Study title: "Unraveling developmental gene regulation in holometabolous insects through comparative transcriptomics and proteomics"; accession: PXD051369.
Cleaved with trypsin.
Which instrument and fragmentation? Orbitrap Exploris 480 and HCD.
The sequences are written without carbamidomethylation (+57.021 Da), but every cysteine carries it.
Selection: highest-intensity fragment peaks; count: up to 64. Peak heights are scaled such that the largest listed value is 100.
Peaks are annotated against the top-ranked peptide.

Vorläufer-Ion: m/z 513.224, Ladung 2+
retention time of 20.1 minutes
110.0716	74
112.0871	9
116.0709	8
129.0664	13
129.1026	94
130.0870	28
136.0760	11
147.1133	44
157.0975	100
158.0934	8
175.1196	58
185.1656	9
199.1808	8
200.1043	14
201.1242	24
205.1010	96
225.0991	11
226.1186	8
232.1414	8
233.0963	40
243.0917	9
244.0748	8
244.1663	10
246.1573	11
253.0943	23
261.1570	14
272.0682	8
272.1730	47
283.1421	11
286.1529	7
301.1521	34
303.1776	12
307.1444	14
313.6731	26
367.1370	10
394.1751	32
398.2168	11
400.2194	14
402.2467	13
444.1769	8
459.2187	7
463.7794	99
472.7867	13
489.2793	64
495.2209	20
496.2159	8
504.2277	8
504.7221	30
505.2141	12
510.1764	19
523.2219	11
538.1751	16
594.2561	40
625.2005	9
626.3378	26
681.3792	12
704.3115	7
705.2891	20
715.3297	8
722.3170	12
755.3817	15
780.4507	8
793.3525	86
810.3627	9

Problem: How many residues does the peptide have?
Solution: Residue count: 9.

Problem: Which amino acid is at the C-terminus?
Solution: K (lysine).

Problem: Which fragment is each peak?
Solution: 129.1026 -> y1-H2O, 130.0870 -> y1-NH3, 147.1133 -> y1, 205.1010 -> a2, 233.0963 -> b2, 307.1444 -> y2, 394.1751 -> y3, 505.2141 -> y4-H2O, 523.2219 -> y4, 594.2561 -> y5, 704.3115 -> y6-H2O, 705.2891 -> y6-NH3, 722.3170 -> y6, 793.3525 -> y7

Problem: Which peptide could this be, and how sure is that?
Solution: TMAQAESCK
Confidence: 0.99

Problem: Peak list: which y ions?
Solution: y1, y2, y3, y4, y5, y6 and y7.

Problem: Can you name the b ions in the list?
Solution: b2.

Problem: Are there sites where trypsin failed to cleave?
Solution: Missed cleavages: none.